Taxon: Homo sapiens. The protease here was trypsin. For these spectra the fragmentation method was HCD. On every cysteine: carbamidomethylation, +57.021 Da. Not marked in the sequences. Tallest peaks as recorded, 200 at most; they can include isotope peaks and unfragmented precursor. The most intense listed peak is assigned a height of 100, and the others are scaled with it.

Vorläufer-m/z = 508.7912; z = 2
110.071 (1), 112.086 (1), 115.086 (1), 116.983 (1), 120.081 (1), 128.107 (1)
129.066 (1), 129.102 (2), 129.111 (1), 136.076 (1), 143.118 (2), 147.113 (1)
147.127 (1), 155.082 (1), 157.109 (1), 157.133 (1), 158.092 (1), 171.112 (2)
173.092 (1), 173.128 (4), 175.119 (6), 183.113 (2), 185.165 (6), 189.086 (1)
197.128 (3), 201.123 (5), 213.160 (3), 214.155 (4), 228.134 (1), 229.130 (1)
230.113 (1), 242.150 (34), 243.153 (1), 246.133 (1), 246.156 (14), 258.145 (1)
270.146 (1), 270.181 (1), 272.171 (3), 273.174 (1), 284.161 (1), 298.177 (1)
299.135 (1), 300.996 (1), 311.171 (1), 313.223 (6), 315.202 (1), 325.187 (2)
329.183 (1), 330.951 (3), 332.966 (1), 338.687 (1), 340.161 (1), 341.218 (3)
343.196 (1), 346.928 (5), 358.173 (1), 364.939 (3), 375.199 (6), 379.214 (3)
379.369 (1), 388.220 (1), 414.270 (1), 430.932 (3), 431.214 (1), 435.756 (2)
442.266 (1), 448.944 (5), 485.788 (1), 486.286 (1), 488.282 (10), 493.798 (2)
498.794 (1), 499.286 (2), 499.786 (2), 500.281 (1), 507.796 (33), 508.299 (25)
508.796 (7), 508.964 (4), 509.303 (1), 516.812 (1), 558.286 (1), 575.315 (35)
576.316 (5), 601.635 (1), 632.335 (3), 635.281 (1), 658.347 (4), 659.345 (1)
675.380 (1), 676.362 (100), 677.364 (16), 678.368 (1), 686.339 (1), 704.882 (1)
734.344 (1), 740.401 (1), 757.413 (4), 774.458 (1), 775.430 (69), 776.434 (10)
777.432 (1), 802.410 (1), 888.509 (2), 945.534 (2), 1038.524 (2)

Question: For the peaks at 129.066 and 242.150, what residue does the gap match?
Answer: Subtraction gives 113.084, which matches the residue mass of leucine or isoleucine (L/I) (113.084).

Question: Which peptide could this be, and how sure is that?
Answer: AGIVTSLQ[Deamidated]AR, almost certain

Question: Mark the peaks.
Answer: 112.086 = imm R-NH3; 129.066 = b2; 143.118 = int(GI-CO); 157.109 = y1-H2O; 158.092 = y1-NH3; 171.112 = int(GI); 173.128 = int(VT-CO); 175.119 = y1; 183.113 = int(VT-H2O); 185.165 = int(IV-CO); 189.086 = int(TS); 201.123 = int(VT); 213.160 = int(IV); 214.155 = a3; 229.130 = y2-NH3; 242.150 = b3; 243.153 = b3 isotope; 246.156 = y2; 270.181 = int(GIV); 313.223 = a4; 338.687 = y6^2; 341.218 = b4; 358.173 = y3-NH3; 375.199 = y3; 379.214 = y7-H2O^2; 388.220 = y7^2; 414.270 = a5; 431.214 = int(TSLQ[Deamidated]); 435.756 = y8-H2O^2; 442.266 = b5; 488.282 = y4; 499.786 = prec-H2O^2; 500.281 = prec-NH3^2; 558.286 = y5-NH3; 575.315 = y5; 576.316 = y5 isotope; 658.347 = y6-H2O; 659.345 = y6-H2O isotope; 676.362 = y6; 677.364 = y6 isotope; 678.368 = y6 2nd isotope; 757.413 = y7-H2O; 775.430 = y7; 776.434 = y7 isotope; 777.432 = y7 2nd isotope; 888.509 = y8; 945.534 = y9

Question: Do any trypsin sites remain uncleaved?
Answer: No site was missed.

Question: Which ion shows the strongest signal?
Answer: At m/z 676.362 the ion is y6, which denotes the last 6 residues (TSLQAR), charge 1+.

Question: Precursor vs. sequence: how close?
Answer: The m/z should be 508.7904 in theory, so the error is +1.6 ppm.

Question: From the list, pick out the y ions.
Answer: y1, y2, y3, y4, y5, y6, y7, y8 and y9.